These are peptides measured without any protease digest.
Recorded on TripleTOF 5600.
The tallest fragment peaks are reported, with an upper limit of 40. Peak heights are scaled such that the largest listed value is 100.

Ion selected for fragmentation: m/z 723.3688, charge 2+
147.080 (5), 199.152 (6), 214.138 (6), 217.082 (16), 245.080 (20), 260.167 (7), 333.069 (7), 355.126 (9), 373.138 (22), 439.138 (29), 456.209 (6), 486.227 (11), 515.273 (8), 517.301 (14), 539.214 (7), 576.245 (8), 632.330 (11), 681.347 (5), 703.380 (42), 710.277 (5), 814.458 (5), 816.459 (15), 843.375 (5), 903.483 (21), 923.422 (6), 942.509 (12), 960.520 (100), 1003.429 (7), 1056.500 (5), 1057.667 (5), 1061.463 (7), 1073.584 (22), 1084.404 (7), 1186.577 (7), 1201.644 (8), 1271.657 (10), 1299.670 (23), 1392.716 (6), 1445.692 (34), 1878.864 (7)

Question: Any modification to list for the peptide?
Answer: None to report.

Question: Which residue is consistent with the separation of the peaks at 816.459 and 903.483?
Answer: With a residue mass of 87.032, serine (S) matches the gap of 87.024.

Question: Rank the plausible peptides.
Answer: DEQLGSIADRTIQ
Confidence in the match: firm

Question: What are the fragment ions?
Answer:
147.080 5 y1
199.152 6 ?
214.138 6 ?
217.082 16 a2
245.080 20 b2
260.167 7 y2
333.069 7 ?
355.126 9 b3-H2O
373.138 22 b3
439.138 29 ?
456.209 6 ?
486.227 11 b4
515.273 8 ?
517.301 14 y4
539.214 7 ?
576.245 8 ?
632.330 11 y5
681.347 5 ?
703.380 42 y6
710.277 5 ?
814.458 5 ?
816.459 15 y7
843.375 5 ?
903.483 21 y8
923.422 6 ?
942.509 12 y9-H2O
960.520 100 y9
1003.429 7 ?
1056.500 5 ?
1057.667 5 ?
1061.463 7 ?
1073.584 22 y10
1084.404 7 ?
1186.577 7 b11
1201.644 8 y11
1271.657 10 a12
1299.670 23 b12
1392.716 6 ?
1445.692 34 ?
1878.864 7 ?